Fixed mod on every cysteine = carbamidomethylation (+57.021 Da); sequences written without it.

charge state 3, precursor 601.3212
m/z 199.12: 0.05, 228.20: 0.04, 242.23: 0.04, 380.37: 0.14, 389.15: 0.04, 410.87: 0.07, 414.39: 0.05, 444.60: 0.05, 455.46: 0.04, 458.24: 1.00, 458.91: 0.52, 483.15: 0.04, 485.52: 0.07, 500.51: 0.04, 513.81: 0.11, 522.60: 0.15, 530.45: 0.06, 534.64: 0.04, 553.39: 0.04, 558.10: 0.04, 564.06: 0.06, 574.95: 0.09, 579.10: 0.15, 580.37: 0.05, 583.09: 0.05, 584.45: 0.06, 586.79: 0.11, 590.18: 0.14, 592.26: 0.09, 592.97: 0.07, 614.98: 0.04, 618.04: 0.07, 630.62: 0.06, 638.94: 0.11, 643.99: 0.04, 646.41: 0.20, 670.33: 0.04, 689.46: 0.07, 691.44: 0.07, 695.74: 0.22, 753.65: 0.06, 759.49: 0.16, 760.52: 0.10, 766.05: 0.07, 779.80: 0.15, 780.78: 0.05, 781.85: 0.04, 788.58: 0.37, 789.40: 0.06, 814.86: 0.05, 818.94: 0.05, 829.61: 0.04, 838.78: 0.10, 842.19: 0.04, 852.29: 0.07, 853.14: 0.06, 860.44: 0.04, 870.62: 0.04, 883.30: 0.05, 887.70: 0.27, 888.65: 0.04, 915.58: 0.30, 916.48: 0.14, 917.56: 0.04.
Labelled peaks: 242.23 is b2+ | 380.37 is b6++ | 414.39 is y4+ | 458.24 is y9++ | 485.52 is y5+ | 522.60 is y10++ | 579.10 is y11++ | 646.41 is b5+ | 689.46 is y7+ | 759.49 is b6+ | 760.52 is b6+ 13C | 915.58 is y9+ | 916.48 is y9+ 13C
Call: IQEQFLQPEGFAPIGK [0.99]
Formula: C84H128N20O24
Error: +0.4 ppm
Matched intensity: 38%
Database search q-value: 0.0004
Protein: RESC1/2 CYTH-like domain-containing protein (Tb07.22O10.680, Q57XL7)
Protein positions: 273-288
Organism: Trypanosoma brucei
Observed mass: 1800.942 Da

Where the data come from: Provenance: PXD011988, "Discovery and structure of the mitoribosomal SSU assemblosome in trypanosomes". Organism of origin: Trypanosoma brucei brucei TREU927. Sample details: strain: TREU927; material: affinity-purified mitoribosomal small subunit assembly intermediate. Proteolysis was carried out with trypsin. These spectra were measured on LTQ Orbitrap Elite. Fragment tolerance: 0.5 m/z.